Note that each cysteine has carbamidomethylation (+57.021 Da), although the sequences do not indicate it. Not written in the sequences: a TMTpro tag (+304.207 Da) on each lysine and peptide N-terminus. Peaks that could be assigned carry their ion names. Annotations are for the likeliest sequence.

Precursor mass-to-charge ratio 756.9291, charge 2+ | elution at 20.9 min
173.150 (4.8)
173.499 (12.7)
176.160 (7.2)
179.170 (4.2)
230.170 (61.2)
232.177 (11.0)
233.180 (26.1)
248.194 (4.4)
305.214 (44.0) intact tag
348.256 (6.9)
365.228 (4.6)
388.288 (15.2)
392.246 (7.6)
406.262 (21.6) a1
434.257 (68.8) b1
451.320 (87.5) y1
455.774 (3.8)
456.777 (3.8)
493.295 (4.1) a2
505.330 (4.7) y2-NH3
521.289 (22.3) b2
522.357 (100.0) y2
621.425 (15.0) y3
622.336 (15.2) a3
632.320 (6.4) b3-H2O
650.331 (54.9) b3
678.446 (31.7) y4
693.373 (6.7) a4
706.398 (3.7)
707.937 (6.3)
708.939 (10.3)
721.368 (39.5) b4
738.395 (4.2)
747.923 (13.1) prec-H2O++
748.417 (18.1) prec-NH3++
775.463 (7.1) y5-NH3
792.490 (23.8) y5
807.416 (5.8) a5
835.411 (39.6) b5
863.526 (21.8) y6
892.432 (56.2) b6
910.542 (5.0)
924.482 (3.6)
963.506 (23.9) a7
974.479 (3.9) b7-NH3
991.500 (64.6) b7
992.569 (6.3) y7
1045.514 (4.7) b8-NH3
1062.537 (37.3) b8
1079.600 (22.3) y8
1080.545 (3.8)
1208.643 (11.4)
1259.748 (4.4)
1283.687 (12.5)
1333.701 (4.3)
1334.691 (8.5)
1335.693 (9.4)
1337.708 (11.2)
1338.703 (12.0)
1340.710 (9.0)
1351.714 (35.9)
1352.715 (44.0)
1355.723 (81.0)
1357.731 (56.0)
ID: ESEANGVAK
Chance of being right: 0.99
Alternative assignments: -
Chemical formula: C52[13C]14H111N13[15N]4O22
Calculated mass: 1511.8441 Da
Precursor error: -0.3 ppm
Matched intensity: 63%
Bond coverage: 8 of 8

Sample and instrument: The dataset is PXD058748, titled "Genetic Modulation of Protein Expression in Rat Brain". Organism: Rattus norvegicus. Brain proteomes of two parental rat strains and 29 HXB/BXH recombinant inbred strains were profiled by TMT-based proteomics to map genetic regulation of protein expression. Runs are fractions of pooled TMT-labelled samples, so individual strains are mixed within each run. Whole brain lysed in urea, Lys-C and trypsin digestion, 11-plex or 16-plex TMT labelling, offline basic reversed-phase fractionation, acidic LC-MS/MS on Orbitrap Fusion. Protease: trypsin. The instrument was Orbitrap Fusion, and the fragmentation method was HCD.